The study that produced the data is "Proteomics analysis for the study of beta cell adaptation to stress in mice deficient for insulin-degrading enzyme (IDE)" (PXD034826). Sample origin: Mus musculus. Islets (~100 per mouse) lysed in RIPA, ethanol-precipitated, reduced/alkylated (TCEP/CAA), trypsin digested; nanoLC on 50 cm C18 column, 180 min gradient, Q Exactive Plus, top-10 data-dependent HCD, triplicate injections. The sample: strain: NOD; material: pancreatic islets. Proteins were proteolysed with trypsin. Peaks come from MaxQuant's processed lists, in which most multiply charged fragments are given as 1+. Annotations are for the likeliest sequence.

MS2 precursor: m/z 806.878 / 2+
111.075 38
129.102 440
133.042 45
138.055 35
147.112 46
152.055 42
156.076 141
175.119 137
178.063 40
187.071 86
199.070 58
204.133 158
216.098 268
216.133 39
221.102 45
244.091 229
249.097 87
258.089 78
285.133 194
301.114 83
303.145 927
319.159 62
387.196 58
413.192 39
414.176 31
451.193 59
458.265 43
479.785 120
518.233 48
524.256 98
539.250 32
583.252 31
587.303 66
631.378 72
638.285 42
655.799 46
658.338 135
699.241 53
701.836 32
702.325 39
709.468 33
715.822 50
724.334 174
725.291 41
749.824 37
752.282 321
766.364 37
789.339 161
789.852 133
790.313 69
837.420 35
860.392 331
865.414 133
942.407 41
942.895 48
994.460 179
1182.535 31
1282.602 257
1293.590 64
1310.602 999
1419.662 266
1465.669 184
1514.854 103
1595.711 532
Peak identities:
  303.15 y2
  518.23 y4
  387.20 b3
  524.26 b4
  638.29 b5
  766.36 b6
  865.41 b7
  994.46 b8
  1182.54 b10
  1310.60 b11
  655.80 b11++
  724.33 b12++
  285.13 y2-H2O
  413.19 y3-H2O
  414.18 y3-NH3
  539.25 b9-H2O++
  583.25 b10-NH3++
  1293.59 b11-NH3
  715.82 b12-NH3++
  1282.60 a11
Ranking:
1. RTEHNQVETSQHF, probability 99%
Modified residues: none; Formula: C67H101N23O24; Calculated monoisotopic mass: 1611.7390 Da; Explained intensity: 40%; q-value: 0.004; Protein match: Isoform Epsilon of Lamina-associated polypeptide 2, isoforms beta/delta/epsilon/gamma (Tmpo, Q61029-3); Location: 215-227; Protein's organism: Mus musculus; Neutral mass: 1611.741 Da; Order taken from the database: R1-E3